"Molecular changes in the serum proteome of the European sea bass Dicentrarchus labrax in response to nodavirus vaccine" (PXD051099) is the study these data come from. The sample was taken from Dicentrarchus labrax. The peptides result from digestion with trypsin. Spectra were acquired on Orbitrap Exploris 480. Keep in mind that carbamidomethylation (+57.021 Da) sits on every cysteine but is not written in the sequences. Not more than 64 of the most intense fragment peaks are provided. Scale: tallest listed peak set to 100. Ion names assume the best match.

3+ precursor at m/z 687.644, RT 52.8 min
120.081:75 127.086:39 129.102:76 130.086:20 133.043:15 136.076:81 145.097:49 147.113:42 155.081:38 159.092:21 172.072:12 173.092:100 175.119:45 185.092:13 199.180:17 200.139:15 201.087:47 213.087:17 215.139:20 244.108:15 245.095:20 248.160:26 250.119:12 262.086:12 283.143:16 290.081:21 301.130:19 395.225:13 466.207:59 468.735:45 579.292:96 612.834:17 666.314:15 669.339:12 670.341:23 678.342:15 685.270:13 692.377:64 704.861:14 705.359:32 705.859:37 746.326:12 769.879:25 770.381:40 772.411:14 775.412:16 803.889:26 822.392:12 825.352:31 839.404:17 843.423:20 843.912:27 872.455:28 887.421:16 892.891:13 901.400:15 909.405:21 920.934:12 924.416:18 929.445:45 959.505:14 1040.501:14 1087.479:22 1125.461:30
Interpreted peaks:
m/z 175.119: y(1) +R
m/z 466.207: y(4) +AM[Dioxidation]G
m/z 579.292: y(5) +L
m/z 692.377: y(6) +I
m/z 839.404: y(7) +M[Oxidation]
m/z 468.735: y(8)++ +P
m/z 155.081: b(2) +GP
m/z 283.143: b(3) +Q
m/z 746.326: b(6) +YYH
m/z 1125.461: b(9) +YES
m/z 775.412: y(7)-CH4SO
m/z 822.392: y(7)-NH3
m/z 127.086: a(2)
m/z 666.314: precursor-CH4SO+++
m/z 136.076: Imm-Y
Interpretation: GPQYYHYESPM[Oxidation]ILAM[Dioxidation]GR [0.85]
Formula: C91H133N23O28S2; Calculated monoisotopic mass: 2059.9132 Da; Backbone bonds with an ion: 9 of 16; Observed mass: 2059.910 Da; Order not shown by the fragments: G1-P2, Y4-H6, Y7-S9, A14-G16